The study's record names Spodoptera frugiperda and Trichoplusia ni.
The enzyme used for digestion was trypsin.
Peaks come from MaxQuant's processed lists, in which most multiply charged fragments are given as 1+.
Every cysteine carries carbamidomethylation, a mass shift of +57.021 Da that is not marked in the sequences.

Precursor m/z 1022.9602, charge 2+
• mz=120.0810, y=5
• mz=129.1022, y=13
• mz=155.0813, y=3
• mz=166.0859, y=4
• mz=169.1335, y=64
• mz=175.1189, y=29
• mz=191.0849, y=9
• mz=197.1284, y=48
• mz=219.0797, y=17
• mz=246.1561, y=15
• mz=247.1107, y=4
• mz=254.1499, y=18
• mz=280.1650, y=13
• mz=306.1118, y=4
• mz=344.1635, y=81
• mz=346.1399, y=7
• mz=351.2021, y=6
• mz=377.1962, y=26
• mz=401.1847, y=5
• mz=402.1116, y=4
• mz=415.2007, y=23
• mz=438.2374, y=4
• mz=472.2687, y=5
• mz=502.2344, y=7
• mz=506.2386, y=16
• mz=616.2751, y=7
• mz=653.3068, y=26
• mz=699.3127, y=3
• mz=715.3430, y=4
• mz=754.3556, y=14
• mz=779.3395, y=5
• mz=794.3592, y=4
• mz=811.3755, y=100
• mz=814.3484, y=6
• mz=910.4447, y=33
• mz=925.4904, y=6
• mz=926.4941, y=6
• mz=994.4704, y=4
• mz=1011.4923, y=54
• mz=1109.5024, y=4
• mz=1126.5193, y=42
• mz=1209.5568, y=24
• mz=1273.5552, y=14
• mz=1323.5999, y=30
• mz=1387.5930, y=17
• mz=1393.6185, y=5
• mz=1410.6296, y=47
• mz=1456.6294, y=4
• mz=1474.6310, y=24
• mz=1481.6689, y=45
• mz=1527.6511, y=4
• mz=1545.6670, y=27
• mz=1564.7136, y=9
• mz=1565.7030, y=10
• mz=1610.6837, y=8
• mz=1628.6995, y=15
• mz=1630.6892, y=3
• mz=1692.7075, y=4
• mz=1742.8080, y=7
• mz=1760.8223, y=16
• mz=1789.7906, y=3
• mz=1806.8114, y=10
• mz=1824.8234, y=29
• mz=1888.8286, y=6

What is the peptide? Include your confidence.
GVPVM[Oxidation]ASNM[Oxidation]DTVGTFEMAR (almost certain, 99%)

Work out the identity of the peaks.
811.3755 -> y7 | 344.1635 -> PVM[Oxidation] internal | 169.1335 -> VP-CO internal | 1011.4923 -> y9 | 197.1284 -> VP internal | 1410.6296 -> y13-CH4SO | 1481.6689 -> y14-CH4SO | 1126.5193 -> y10 | 910.4447 -> y8 | 1323.5999 -> y12-CH4SO | 1824.8234 -> y17-CH4SO | 175.1189 -> y1 | 1545.6670 -> y14 | 377.1962 -> y3 | 653.3068 -> y5 | 1474.6310 -> y13 | 1209.5568 -> y11-CH4SO | 415.2007 -> PVM[Oxidation]A internal | 254.1499 -> b3 | 1387.5930 -> y12 | 219.0797 -> M[Oxidation]A internal | 506.2386 -> y4 | 1628.6995 -> y15-CH4SO | 246.1561 -> y2 | 1273.5552 -> y11 | 754.3556 -> y6 | 129.1022 -> a2 | 1806.8114 -> b18-CH4SO | 191.0849 -> M[Oxidation]A-CO internal | 502.2344 -> PVM[Oxidation]AS internal | 616.2751 -> PVM[Oxidation]ASN internal | 1888.8286 -> y17 | 120.0810 -> imm F | 306.1118 -> M[Oxidation]AS internal | 994.4704 -> y9-NH3 | 1109.5024 -> y10-NH3 | 247.1107 -> VM[Oxidation] internal | 1692.7075 -> y15 | 1456.6294 -> y13-H2O | 1527.6511 -> y14-H2O